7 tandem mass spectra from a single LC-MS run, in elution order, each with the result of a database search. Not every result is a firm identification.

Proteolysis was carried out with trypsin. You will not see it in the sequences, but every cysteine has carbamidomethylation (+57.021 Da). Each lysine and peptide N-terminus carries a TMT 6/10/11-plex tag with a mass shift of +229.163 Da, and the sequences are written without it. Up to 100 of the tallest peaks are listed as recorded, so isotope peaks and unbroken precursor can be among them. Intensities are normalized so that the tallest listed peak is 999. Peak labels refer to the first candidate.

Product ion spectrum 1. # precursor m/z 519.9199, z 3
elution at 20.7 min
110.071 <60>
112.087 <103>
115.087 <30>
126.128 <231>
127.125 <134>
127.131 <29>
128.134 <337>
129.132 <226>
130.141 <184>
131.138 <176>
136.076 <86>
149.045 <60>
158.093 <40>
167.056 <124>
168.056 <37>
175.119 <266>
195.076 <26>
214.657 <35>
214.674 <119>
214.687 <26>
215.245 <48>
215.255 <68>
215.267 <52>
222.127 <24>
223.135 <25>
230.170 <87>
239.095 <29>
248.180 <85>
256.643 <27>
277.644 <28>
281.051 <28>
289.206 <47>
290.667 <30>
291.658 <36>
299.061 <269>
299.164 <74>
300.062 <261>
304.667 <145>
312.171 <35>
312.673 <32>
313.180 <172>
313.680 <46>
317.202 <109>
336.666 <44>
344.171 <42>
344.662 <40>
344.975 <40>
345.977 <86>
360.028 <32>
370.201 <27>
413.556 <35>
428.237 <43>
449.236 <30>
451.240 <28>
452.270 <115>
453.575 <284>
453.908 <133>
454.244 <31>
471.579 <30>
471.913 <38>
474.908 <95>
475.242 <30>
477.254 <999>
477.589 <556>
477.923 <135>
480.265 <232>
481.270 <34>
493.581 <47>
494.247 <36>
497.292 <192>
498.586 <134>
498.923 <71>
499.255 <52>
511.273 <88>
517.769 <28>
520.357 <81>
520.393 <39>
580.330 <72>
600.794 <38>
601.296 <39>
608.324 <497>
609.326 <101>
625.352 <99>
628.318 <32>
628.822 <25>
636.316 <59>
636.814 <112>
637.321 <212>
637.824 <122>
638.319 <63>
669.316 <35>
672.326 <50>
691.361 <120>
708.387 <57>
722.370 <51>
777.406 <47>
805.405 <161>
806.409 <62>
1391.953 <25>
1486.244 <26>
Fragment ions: 175.119 -> y1, 223.135 -> y3^2, 317.202 -> b1, 480.265 -> b2, 608.324 -> b3, 158.093 -> y1-17, 428.237 -> y3-17, 625.352 -> y5-64, 672.326 -> y5-17, 336.666 -> y5-17^2, 691.361 -> b4-64, 805.405 -> b5-64, 289.206 -> a1, 452.270 -> a2, 580.330 -> a3, 498.586 -> precursor-64^3, 112.087 -> immonium R-17, 136.076 -> immonium Y, 230.170 -> tag ion, 126.128 -> tag reporter, 127.125 -> tag reporter, 127.131 -> tag reporter, 128.134 -> tag reporter, 129.132 -> tag reporter, 130.141 -> tag reporter, 131.138 -> tag reporter, 481.270 -> b2+i, 498.923 -> precursor-64^3+i, 499.255 -> precursor-64^3+2i, 609.326 -> b3+i, 806.409 -> b5-64+i
Possible identities:
#1 SYQM(ox)NPM(ox)NRR (confidence 0.98)
Precursor error: -0.8 ppm
Matched intensity: 39%
Precursor neutral mass: 1556.738 Da

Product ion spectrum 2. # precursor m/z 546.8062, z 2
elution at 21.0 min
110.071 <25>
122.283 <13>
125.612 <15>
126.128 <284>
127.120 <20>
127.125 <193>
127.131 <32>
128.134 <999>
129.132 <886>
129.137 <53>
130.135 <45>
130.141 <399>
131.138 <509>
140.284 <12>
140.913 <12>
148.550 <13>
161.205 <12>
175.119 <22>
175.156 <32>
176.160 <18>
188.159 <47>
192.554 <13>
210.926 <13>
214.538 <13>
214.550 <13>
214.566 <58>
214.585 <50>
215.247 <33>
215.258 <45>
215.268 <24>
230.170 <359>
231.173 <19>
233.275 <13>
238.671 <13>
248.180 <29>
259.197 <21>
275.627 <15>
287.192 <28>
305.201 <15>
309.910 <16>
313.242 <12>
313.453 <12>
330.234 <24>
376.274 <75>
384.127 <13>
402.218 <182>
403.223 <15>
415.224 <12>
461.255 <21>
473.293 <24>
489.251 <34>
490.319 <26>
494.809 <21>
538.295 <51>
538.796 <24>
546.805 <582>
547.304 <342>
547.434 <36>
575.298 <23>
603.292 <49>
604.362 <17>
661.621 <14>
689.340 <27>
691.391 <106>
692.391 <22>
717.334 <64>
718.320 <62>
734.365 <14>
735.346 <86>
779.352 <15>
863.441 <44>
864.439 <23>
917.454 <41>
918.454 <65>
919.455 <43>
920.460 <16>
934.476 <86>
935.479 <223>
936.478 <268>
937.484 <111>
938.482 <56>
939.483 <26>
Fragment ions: no assignments
Possible identities: no peptide assigned
Precursor neutral mass: 1091.598 Da

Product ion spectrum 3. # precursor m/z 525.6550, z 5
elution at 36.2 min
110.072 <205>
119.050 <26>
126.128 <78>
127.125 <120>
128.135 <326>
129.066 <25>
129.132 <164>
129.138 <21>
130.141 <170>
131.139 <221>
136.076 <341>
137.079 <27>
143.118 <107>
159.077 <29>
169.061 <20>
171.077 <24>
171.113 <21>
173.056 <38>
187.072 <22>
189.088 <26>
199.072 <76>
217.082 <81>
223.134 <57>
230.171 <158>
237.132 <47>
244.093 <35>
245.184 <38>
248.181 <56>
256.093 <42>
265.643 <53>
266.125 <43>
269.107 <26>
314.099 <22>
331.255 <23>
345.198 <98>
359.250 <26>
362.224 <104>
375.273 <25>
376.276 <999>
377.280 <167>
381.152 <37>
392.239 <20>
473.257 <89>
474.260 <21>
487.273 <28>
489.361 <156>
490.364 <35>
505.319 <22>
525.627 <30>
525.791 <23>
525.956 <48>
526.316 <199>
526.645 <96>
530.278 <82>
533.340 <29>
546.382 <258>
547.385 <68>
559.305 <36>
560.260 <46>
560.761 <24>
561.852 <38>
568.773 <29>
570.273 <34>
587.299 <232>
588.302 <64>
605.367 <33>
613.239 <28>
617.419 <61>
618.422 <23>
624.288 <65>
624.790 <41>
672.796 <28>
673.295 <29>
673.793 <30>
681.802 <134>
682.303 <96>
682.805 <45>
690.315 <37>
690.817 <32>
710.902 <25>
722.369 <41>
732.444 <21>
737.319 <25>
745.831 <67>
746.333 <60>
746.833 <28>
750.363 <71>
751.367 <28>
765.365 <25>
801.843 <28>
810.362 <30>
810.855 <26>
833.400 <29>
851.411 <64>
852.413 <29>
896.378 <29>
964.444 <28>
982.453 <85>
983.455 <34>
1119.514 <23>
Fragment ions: 376.276 -> y1, 489.361 -> y2, 245.184 -> y2^2, 546.382 -> y3, 617.419 -> y4, 732.444 -> y5, 345.198 -> b1, 473.257 -> b2, 530.278 -> b3, 587.299 -> b4, 750.363 -> b5, 851.411 -> b6, 982.453 -> b7, 1119.514 -> b8, 560.260 -> b8^2, 624.288 -> b9^2, 681.802 -> b10^2, 745.831 -> b11^2, 896.378 -> b14^2, 359.250 -> y1-17, 570.273 -> b4-17, 833.400 -> b6-18, 964.444 -> b7-18, 672.796 -> b10-18^2, 673.295 -> b10-17^2, 737.319 -> b11-17^2, 801.843 -> b12-17^2, 559.305 -> a4, 722.369 -> a5, 129.066 -> int AG, 143.118 -> int GL-28, 159.077 -> int EG-28, 169.061 -> int EG-18, 171.113 -> int GL, 173.056 -> int GD, 187.072 -> int EG, 189.088 -> int DT-28, 199.072 -> int DT-18, 217.082 -> int DT, 244.093 -> int QD, 266.125 -> int HQ, 269.107 -> int MH, 381.152 -> int HQD, 110.072 -> immonium H, 136.076 -> immonium Y, 230.171 -> tag ion, 126.128 -> tag reporter, 127.125 -> tag reporter, 128.135 -> tag reporter, 129.132 -> tag reporter, 129.138 -> tag reporter, 130.141 -> tag reporter, 131.139 -> tag reporter, 137.079 -> immonium Y+i, 377.280 -> y1+i, 474.260 -> b2+i, 490.364 -> y2+i, 547.385 -> y3+i, 560.761 -> b8^2+i, 588.302 -> b4+i, 618.422 -> y4+i, 624.790 -> b9^2+i, 673.793 -> b10-17^2+i, 682.303 -> b10^2+i, 682.805 -> b10^2+2i, 746.333 -> b11^2+i, 746.833 -> b11^2+2i, 751.367 -> b5+i, 852.413 -> b6+i, 983.455 -> b7+i
Possible identities:
#1 DQGGYTMHQDQEGDTDAGLK (confidence 0.90)
Precursor error: +6.1 ppm
Matched intensity: 83%
Precursor neutral mass: 2623.239 Da

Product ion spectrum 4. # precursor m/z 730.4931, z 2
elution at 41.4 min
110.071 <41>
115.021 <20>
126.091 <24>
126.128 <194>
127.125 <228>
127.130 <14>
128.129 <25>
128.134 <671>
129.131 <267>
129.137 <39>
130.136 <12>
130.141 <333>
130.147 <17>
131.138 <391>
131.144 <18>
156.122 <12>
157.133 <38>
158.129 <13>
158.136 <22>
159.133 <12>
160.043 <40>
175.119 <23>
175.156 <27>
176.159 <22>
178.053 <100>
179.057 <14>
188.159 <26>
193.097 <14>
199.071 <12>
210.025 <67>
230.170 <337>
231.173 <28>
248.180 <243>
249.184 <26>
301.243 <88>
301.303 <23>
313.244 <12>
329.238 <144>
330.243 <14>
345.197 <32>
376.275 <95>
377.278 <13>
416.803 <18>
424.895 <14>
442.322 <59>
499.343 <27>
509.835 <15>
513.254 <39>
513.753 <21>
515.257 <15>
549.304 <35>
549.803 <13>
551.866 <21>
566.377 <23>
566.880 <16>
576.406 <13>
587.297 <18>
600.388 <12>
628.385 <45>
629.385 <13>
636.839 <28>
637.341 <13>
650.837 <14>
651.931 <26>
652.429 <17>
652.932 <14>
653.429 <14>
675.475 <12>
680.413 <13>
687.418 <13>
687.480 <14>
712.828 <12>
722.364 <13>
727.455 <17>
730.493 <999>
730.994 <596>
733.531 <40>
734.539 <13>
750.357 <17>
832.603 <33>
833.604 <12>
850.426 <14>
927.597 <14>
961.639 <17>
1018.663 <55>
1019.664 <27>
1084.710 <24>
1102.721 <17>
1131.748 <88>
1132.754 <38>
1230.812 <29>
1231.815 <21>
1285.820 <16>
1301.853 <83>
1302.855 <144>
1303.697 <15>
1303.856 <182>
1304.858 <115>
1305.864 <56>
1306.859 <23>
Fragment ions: 376.275 -> y1, 733.531 -> y2, 832.603 -> y3, 961.639 -> y4, 1018.663 -> y5, 509.835 -> y5^2, 1131.748 -> y6, 566.377 -> y6^2, 329.238 -> b1, 442.322 -> b2, 499.343 -> b3, 628.385 -> b4, 727.455 -> b5, 1084.710 -> b6, 301.243 -> a1, 600.388 -> a4, 730.493 -> precursor^2, 230.170 -> tag ion, 126.128 -> tag reporter, 127.125 -> tag reporter, 127.130 -> tag reporter, 128.129 -> tag reporter, 128.134 -> tag reporter, 129.131 -> tag reporter, 129.137 -> tag reporter, 130.136 -> tag reporter, 130.141 -> tag reporter, 130.147 -> tag reporter, 131.138 -> tag reporter, 131.144 -> tag reporter, 231.173 -> tag ion+i, 330.243 -> b1+i, 377.278 -> y1+i, 566.880 -> y6^2+i, 629.385 -> b4+i, 730.994 -> precursor^2+i, 734.539 -> y2+i, 833.604 -> y3+i, 1019.664 -> y5+i, 1132.754 -> y6+i
Possible identities:
#1 VLGEVKK (confidence 0.99)
Precursor error: -1.8 ppm
Matched intensity: 72%
Precursor neutral mass: 1458.972 Da

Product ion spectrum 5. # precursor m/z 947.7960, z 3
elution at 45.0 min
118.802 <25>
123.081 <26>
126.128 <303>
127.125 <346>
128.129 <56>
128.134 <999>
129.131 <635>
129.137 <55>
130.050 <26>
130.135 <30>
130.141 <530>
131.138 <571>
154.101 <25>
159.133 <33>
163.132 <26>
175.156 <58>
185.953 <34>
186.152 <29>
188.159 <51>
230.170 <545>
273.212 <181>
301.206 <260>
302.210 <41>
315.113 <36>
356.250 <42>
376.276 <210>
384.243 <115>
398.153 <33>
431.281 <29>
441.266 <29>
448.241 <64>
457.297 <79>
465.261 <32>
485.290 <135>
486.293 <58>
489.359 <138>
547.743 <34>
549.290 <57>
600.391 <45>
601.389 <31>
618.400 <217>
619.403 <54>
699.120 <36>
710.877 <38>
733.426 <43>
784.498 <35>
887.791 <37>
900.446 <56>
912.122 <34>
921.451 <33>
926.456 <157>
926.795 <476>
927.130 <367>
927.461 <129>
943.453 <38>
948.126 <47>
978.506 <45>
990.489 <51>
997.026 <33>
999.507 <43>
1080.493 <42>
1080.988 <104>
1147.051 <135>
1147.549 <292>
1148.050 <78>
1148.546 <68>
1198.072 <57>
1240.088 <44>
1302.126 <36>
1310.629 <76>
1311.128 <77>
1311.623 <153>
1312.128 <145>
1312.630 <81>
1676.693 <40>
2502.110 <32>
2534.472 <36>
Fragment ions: 376.276 -> y1, 489.359 -> y2, 618.400 -> y3, 733.426 -> y4, 978.506 -> y6, 1147.051 -> y18^2, 301.206 -> b1, 448.241 -> b2, 549.290 -> b3, 600.391 -> y3-18, 384.243 -> b2-64, 485.290 -> b3-64, 900.446 -> b7-64, 999.507 -> b8-64, 273.212 -> a1, 926.456 -> precursor-64^3, 315.113 -> int PGC, 230.170 -> tag ion, 126.128 -> tag reporter, 127.125 -> tag reporter, 128.129 -> tag reporter, 128.134 -> tag reporter, 129.131 -> tag reporter, 129.137 -> tag reporter, 130.135 -> tag reporter, 130.141 -> tag reporter, 131.138 -> tag reporter, 302.210 -> b1+i, 486.293 -> b3-64+i, 619.403 -> y3+i, 926.795 -> precursor-64^3+i, 927.130 -> precursor-64^3+2i, 927.461 -> precursor-64^3+3i, 1147.549 -> y18^2+i, 1148.050 -> y18^2+2i, 1148.546 -> y18^2+3i
Possible identities:
#1 AM(ox)TPGCTVQACGLRDNMDELK (confidence 0.90)
Precursor error: -1.2 ppm
Matched intensity: 80%
Precursor neutral mass: 2840.366 Da

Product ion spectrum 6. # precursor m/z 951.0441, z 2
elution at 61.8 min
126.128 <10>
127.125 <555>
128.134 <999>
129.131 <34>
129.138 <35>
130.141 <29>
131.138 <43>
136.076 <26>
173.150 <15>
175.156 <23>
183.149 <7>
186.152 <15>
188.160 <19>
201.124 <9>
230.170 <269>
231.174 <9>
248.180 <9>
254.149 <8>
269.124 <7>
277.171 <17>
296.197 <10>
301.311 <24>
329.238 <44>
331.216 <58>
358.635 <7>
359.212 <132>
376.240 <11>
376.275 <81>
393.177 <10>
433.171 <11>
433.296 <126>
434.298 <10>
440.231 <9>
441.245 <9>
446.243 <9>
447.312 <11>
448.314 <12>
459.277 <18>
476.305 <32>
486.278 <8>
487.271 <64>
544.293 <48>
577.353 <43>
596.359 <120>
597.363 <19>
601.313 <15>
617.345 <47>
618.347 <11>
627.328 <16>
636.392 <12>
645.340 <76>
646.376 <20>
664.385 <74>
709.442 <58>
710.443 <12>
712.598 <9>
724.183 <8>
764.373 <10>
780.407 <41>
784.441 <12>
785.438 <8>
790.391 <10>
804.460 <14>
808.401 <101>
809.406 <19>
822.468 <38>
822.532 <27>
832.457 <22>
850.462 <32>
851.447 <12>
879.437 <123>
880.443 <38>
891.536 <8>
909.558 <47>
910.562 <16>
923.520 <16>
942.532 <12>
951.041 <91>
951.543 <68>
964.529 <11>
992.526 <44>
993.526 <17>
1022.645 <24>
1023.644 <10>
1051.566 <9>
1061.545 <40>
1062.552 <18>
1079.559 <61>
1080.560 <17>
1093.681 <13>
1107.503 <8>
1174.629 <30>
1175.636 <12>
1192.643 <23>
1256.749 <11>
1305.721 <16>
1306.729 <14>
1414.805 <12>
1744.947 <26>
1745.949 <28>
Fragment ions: 376.275 -> y1, 433.296 -> y2, 596.359 -> y3, 709.442 -> y4, 822.532 -> y5, 909.558 -> y6, 1022.645 -> y7, 1093.681 -> y8, 1256.749 -> y9, 1414.805 -> y11, 359.212 -> b1, 487.271 -> b2, 544.293 -> b3, 645.340 -> b4, 808.401 -> b5, 879.437 -> b6, 992.526 -> b7, 1079.559 -> b8, 1192.643 -> b9, 1305.721 -> b10, 627.328 -> b4-18, 790.391 -> b5-18, 1061.545 -> b8-18, 1174.629 -> b9-18, 331.216 -> a1, 459.277 -> a2, 617.345 -> a4, 780.407 -> a5, 851.447 -> a6, 964.529 -> a7, 1051.566 -> a8, 942.532 -> precursor-17^2, 951.041 -> precursor^2, 201.124 -> int LS, 393.177 -> int GTYA, 136.076 -> immonium Y, 230.170 -> tag ion, 126.128 -> tag reporter, 127.125 -> tag reporter, 128.134 -> tag reporter, 129.131 -> tag reporter, 129.138 -> tag reporter, 130.141 -> tag reporter, 131.138 -> tag reporter, 231.174 -> tag ion+i, 434.298 -> y2+i, 597.363 -> y3+i, 618.347 -> a4+i, 710.443 -> y4+i, 809.406 -> b5+i, 880.443 -> b6+i, 910.562 -> y6+i, 951.543 -> precursor^2+i, 993.526 -> b7+i, 1023.644 -> y7+i, 1062.552 -> b8-18+i, 1080.560 -> b8+i, 1175.636 -> b9-18+i, 1306.729 -> b10+i
Possible identities:
#1 EQGTYALSLIYGK (confidence 0.99)
Precursor error: +1.3 ppm
Matched intensity: 84%
Precursor neutral mass: 1900.074 Da

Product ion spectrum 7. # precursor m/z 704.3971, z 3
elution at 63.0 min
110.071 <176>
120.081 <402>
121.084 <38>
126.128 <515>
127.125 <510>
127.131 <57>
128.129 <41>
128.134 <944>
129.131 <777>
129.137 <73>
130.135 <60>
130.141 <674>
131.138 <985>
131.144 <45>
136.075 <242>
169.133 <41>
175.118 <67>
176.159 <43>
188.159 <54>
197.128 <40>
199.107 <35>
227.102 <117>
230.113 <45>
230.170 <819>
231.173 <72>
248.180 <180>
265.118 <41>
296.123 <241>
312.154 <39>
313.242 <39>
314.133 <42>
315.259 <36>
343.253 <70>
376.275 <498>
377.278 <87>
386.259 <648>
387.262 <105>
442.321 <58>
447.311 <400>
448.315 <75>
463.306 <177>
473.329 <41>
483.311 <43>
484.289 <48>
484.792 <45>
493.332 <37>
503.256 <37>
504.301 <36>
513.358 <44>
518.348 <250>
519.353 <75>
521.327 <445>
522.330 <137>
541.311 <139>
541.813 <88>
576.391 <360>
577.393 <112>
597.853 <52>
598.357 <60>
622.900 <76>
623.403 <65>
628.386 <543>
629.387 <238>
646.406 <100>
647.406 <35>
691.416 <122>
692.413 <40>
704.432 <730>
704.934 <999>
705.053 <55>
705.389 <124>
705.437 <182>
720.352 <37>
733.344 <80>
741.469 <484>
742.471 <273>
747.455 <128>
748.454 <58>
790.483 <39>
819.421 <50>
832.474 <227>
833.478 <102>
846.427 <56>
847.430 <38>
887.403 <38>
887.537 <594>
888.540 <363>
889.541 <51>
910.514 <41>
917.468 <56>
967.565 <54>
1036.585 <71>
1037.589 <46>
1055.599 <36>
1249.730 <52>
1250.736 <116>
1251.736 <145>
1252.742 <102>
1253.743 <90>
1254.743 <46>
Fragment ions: 376.275 -> y1, 447.311 -> y2, 518.348 -> y3, 646.406 -> y4, 747.455 -> y5, 910.514 -> y6, 343.253 -> b1, 442.321 -> b2, 513.358 -> b3, 628.386 -> b4, 741.469 -> b5, 967.565 -> b7, 1036.585 -> b8-18, 315.259 -> a1, 296.123 -> int PES-18, 314.133 -> int PES, 120.081 -> immonium F, 136.075 -> immonium Y, 230.170 -> tag ion, 126.128 -> tag reporter, 127.125 -> tag reporter, 127.131 -> tag reporter, 128.129 -> tag reporter, 128.134 -> tag reporter, 129.131 -> tag reporter, 129.137 -> tag reporter, 130.135 -> tag reporter, 130.141 -> tag reporter, 131.138 -> tag reporter, 131.144 -> tag reporter, 121.084 -> immonium F+i, 231.173 -> tag ion+i, 377.278 -> y1+i, 448.315 -> y2+i, 519.353 -> y3+i, 629.387 -> b4+i, 647.406 -> y4+i, 742.471 -> b5+i, 748.454 -> y5+i, 1037.589 -> b8-18+i
Possible identities:
#1 LVADLPESFYTQAAK (confidence 0.99)
Precursor error: -1.0 ppm
Matched intensity: 55%
Precursor neutral mass: 2110.169 Da